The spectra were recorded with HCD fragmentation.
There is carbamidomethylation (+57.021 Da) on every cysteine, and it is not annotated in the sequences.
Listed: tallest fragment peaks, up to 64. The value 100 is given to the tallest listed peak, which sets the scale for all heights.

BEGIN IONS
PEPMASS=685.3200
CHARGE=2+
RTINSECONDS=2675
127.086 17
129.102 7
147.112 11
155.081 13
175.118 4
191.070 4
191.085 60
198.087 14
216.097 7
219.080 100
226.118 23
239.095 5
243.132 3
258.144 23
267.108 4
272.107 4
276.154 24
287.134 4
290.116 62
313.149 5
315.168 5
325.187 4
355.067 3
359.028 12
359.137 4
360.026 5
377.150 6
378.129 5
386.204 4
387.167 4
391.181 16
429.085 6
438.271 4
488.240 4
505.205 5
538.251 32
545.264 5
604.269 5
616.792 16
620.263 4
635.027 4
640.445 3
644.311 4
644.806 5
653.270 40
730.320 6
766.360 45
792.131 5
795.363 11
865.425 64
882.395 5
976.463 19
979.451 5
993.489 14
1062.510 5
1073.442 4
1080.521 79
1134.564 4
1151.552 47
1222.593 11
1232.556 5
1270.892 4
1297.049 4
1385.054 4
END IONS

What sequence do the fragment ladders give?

From precursor m/z 685.3200 and charge 2+, the neutral mass comes to 1368.625 Da.

y-ion series, C-terminus onward, starting at 19.018 (water plus a proton):
y1 147.112: +128.094 = K
y2 276.154: +129.042 = E
y3 391.181: +115.027 = D
y4 538.251: +147.070 = F
y5 653.270: +115.019 = D
y6 766.360: +113.090 = L/I
y7 865.425: +99.065 = V
y8 993.489: +128.064 = Q
y9 1080.521: +87.032 = S
y10 1151.552: +71.031 = A
y11 1222.593: +71.041 = A
Between the last y ion and the whole peptide (MH+): 147.04 = M(+15.99)

b series from the N-terminal end, starting value H+ (1.007):
b2 219.080: +218.073 = tentatively A + M(+15.99), or M + S, order unknown
b3 290.116: +71.036 = A
b4 377.150: +87.034 = S
b5 505.205: +128.055 = Q
b6 604.269: +99.064 = V
b? 979.451: +375.182 = a gap that this step does not resolve
Taking water and the last b ion from MH+ leaves 372.17 = maybe W + W

Peptide matched to the spectrum: M[Oxidation]AASQVLDFDEK, computed mass 1368.623 Da. The mass differences alone cannot distinguish L from I.

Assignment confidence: 99%
Fragment annotation: y1 = 147.112, y2 = 276.154, y3 = 391.181, y4 = 538.251, y5 = 653.270, y6 = 766.360, y7 = 865.425, y8 = 993.489, y9 = 1080.521, y10 = 1151.552, y11 = 1222.593, b2 = 219.080, b3 = 290.116, b4 = 377.150, b5 = 505.205, b6 = 604.269, b9 = 979.451, y1-H2O = 129.102, y2-H2O = 258.144, y8-NH3 = 976.463, y8-H2O^2 = 488.240, y9-H2O = 1062.510, b2-CH4SO = 155.081, b3-CH4SO = 226.118, b3-H2O = 272.107, b4-CH4SO = 313.149, b4-H2O = 359.137, a2 = 191.085, int. SQ-H2O = 198.087, int. SQ = 216.097, int. ASQ = 287.134, int. SQV = 315.168, int. DFD = 378.129, int. ASQV = 386.204